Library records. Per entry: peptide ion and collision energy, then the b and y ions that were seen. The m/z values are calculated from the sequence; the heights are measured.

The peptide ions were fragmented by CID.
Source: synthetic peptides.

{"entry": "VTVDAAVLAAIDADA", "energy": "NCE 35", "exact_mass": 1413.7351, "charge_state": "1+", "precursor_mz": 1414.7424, "data": [[486.256,0.66,"b5"],[557.293,1.86,"b6"],[646.304,0.81,"y7"],[656.361,3.02,"b7"],[759.388,6.44,"y8"],[769.445,9.50,"b8"],[840.483,29.47,"b9"],[858.457,1.58,"y9"],[911.520,58.45,"b10"],[1000.531,1.93,"y11"],[1024.604,73.10,"b11"],[1115.558,0.91,"y12"],[1139.631,37.99,"b12"],[1210.668,48.41,"b13"],[1214.626,1.94,"y13"],[1325.695,100.00,"b14"]]}

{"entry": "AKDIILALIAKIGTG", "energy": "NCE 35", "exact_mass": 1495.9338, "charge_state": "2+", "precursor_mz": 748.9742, "data": [[234.108,1.40,"y3"],[315.166,5.80,"b3"],[330.208,1.87,"y7++"],[347.193,4.87,"y4"],[363.231,0.44,"b7++"],[422.269,1.13,"y9++"],[428.250,14.27,"b4"],[475.287,50.73,"y5"],[476.315,8.05,"b9++"],[535.353,2.55,"y11++"],[541.334,24.61,"b5"],[546.325,62.89,"y6"],[575.882,9.25,"b11++"],[632.424,46.46,"b12++"],[649.408,3.88,"y13++"],[654.419,78.32,"b6"],[659.409,71.97,"y7"],[660.934,32.81,"b13++"],[711.458,100.00,"b14++"],[725.456,54.25,"b7"],[772.493,47.97,"y8"],[838.540,82.81,"b8"],[843.530,58.40,"y9"],[951.624,79.15,"b9"],[956.614,51.42,"y10"],[1022.661,72.80,"b10"],[1069.698,22.78,"y11"],[1150.756,22.64,"b11"],[1182.782,4.58,"y12"],[1263.840,15.49,"b12"],[1297.809,10.49,"y13"],[1320.861,6.12,"b13"],[1421.909,0.05,"b14"],[1425.904,0.03,"y14"]]}

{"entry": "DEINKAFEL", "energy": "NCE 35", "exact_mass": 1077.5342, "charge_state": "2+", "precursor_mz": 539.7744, "data": [[245.077,37.01,"b2"],[261.145,20.75,"y2"],[300.653,0.29,"b5++"],[304.176,0.21,"y5++"],[336.172,0.46,"b6++"],[358.161,18.18,"b3"],[361.198,1.70,"y6++"],[408.213,46.51,"y3"],[417.740,12.67,"y7++"],[472.204,8.14,"b4"],[474.227,100.00,"b8++"],[479.250,12.62,"y4"],[482.261,5.00,"y8++"],[600.299,14.42,"b5"],[607.345,9.05,"y5"],[671.336,18.46,"b6"],[721.388,42.87,"y6"],[818.404,72.36,"b7"],[834.472,41.97,"y7"],[947.447,73.73,"b8"]]}